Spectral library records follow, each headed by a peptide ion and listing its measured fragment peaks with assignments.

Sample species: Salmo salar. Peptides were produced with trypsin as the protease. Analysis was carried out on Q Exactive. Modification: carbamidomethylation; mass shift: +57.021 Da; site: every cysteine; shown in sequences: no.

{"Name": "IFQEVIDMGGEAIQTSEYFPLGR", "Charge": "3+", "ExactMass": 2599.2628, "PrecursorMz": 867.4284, "data": [[159.0914, 21], [175.1187, 19, "y1"], [183.1488, 20], [184.0733, 31], [187.1070, 29], [204.0860, 20], [210.0252, 19], [244.0922, 22, "int GGE"], [258.1078, 25, "int QE"], [261.1600, 9, "b2"], [276.1330, 22, "int FQ"], [299.1708, 7], [315.2028, 10], [319.1277, 10], [347.1239, 49], [357.1753, 15, "int QEV"], [374.1699, 20], [389.2182, 19, "b3"], [405.1757, 16, "int FQE"], [418.1942, 21], [425.2482, 18, "y4-NH3"], [442.2763, 100, "y4"], [446.1908, 38], [457.2336, 5], [461.2028, 9], [490.1602, 14], [504.2423, 8, "int FQEV"], [514.2410, 6], [518.2586, 22, "b4"], [561.1948, 7], [571.3400, 5], [572.3368, 8], [573.3373, 8], [589.3417, 61, "y5"], [617.3264, 36, "b5"], [648.1660, 4], [661.2912, 5], [673.3334, 6], [674.2865, 7], [730.4113, 10, "b6"], [734.0506, 6], [752.4045, 59, "y6"], [831.9048, 5], [841.4260, 5], [845.4408, 9, "b7"], [881.4421, 28, "y7"], [968.4783, 62, "y8"], [1005.4917, 6], [1033.4980, 7, "b9"], [1069.5262, 69, "y9"], [1072.5326, 7], [1101.5295, 16], [1175.6298, 47], [1179.5704, 17, "y10-H2O"], [1180.5663, 29, "y10-NH3"], [1197.5869, 44, "y10"], [1288.7100, 7], [1310.6761, 7, "y11"], [1494.6735, 6], [2465.5930, 6]]}
P(correct): 0.99

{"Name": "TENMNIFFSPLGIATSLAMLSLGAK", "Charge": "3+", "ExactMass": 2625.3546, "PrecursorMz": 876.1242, "data": [[178.0532, 8], [183.1492, 5], [184.0732, 100], [203.1034, 3, "a2"], [210.0252, 26], [215.1388, 2], [231.0975, 4, "b2"], [270.9544, 2], [275.1699, 4, "y3"], [283.0271, 2], [313.1777, 2], [345.1400, 3, "b3"], [388.2528, 5, "y4"], [415.2114, 4], [447.9683, 2], [473.2232, 3], [475.2885, 13, "y5"], [483.2617, 2], [484.1796, 4], [507.2245, 3], [563.4590, 2], [588.9048, 2], [686.2820, 4, "b6-NH3"], [703.3120, 3, "b6"], [719.4124, 10, "y7"], [734.0399, 3], [790.4482, 14, "y8"], [834.0900, 3], [903.5313, 10, "y9"], [971.3248, 3], [990.5524, 10, "y10"], [997.4418, 3, "b8"], [1029.9865, 3], [1091.6300, 8, "y11"], [1162.6526, 5, "y12"], [1333.7178, 3], [2037.8164, 3]]}
P(correct): 0.99

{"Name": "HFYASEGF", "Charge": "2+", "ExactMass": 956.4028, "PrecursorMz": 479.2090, "data": [[150.9881, 19], [166.0863, 50, "y1"], [178.0532, 27], [210.0252, 100], [223.1076, 21, "y2"], [246.1270, 30], [257.1396, 18, "a2"], [284.1381, 6], [285.1339, 35, "b2"], [331.1983, 5], [343.1863, 3], [355.1750, 3], [402.2451, 6], [414.7023, 3], [430.1867, 22, "b3-H2O"], [442.2043, 6], [448.1963, 11, "b3"], [501.2195, 2, "b4-H2O"], [510.2938, 4], [519.2348, 8, "b4"], [578.2734, 2, "a5"], [588.2386, 9], [606.2664, 3, "b5"], [613.2981, 4], [659.3549, 3], [667.3571, 3], [685.3661, 18], [696.3735, 2], [707.3147, 3], [717.2950, 3, "b6-H2O"], [785.3461, 2], [824.4150, 1]]}
P(correct): 0.99